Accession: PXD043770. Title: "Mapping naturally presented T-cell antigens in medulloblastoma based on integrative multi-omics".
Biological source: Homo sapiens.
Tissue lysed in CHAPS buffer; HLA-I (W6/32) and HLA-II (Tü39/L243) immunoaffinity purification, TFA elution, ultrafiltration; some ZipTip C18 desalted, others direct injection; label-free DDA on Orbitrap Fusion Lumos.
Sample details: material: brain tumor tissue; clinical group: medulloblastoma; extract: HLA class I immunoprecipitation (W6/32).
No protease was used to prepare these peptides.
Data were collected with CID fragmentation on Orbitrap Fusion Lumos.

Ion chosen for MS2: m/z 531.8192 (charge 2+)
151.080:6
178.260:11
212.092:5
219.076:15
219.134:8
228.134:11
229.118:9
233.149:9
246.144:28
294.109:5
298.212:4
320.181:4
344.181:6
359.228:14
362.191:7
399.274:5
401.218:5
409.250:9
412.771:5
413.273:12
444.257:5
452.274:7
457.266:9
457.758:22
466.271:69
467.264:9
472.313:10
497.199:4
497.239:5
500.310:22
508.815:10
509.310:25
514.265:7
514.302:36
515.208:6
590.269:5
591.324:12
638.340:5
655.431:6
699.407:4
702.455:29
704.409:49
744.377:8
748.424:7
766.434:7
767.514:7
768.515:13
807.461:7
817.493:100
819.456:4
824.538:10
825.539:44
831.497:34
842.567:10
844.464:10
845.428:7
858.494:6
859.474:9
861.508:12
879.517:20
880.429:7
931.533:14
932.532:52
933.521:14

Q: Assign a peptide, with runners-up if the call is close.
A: VRTSFLLNL (99%)

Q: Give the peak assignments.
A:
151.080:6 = n/a
178.260:11 = n/a
212.092:5 = n/a
219.076:15 = n/a
219.134:8 = n/a
228.134:11 = y2-H2O
229.118:9 = y2-NH3
233.149:9 = n/a
246.144:28 = y2
294.109:5 = n/a
298.212:4 = n/a
320.181:4 = n/a
344.181:6 = n/a
359.228:14 = y3
362.191:7 = n/a
399.274:5 = n/a
401.218:5 = n/a
409.250:9 = b7++
412.771:5 = n/a
413.273:12 = n/a
444.257:5 = b4
452.274:7 = n/a
457.266:9 = b8-H2O++
457.758:22 = b8-NH3++
466.271:69 = b8++
467.264:9 = n/a
472.313:10 = y4
497.199:4 = n/a
497.239:5 = n/a
500.310:22 = n/a
508.815:10 = n/a
509.310:25 = n/a
514.265:7 = n/a
514.302:36 = n/a
515.208:6 = n/a
590.269:5 = n/a
591.324:12 = b5
638.340:5 = n/a
655.431:6 = n/a
699.407:4 = n/a
702.455:29 = n/a
704.409:49 = b6
744.377:8 = n/a
748.424:7 = n/a
766.434:7 = n/a
767.514:7 = n/a
768.515:13 = n/a
807.461:7 = y7
817.493:100 = b7
819.456:4 = n/a
824.538:10 = n/a
825.539:44 = n/a
831.497:34 = n/a
842.567:10 = n/a
844.464:10 = n/a
845.428:7 = n/a
858.494:6 = n/a
859.474:9 = n/a
861.508:12 = n/a
879.517:20 = n/a
880.429:7 = n/a
931.533:14 = b8
932.532:52 = n/a
933.521:14 = n/a
Likely interfering peptide: AILKYIETL (2+, m/z 532.32): y2 233.149, b3 298.212, y3 362.191, y5 638.340, b6 702.455, y6 766.434, b7 831.497, y7 879.517